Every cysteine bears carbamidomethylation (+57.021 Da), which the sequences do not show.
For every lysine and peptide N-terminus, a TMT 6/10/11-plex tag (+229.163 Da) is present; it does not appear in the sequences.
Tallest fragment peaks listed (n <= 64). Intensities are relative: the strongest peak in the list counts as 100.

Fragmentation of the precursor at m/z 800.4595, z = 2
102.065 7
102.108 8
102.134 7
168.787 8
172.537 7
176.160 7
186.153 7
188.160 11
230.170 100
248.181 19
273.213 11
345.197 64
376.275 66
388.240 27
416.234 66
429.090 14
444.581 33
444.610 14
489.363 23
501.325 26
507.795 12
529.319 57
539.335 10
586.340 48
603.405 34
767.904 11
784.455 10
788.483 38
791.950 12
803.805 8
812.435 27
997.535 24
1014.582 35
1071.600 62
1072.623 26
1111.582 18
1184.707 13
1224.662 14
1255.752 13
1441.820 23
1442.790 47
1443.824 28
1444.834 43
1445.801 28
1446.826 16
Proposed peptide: DALGPEGQNIK
Conf.: 99%
Molecular formula: C64[13C]8H120N16[15N]2O22
From protein: Pyruvate kinase PKLR (Pklr, P12928)
Position in protein: 299-309
Species: Rattus norvegicus
Observed mass: 1598.904 Da
Stretches of unproven order: P5-E6, G7-Q8
Peak annotations:
mz,ion
230.170,tag ion
345.197,b1+
376.275,y1+
388.240,a2+
416.234,b2+
489.363,y2+
501.325,a3+
507.795,y7++
529.319,b3+
586.340,b4+
603.405,y3+
788.483,y5+
791.950,prec-NH3++
812.435,b6+
1014.582,y7+
1071.600,y8+

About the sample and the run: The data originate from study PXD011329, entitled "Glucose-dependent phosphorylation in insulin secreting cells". Species of origin: Rattus norvegicus. Sample conditions: strain: INS-1E; material: cell lysate; medium: Krebs-Ringer bicarbonate HEPES buffer; multiplexed conditions: high glucose 16.7 mM and low glucose 2.5 mM at 5, 30 and 60 min. Protease: trypsin. MS used: LTQ Orbitrap Elite.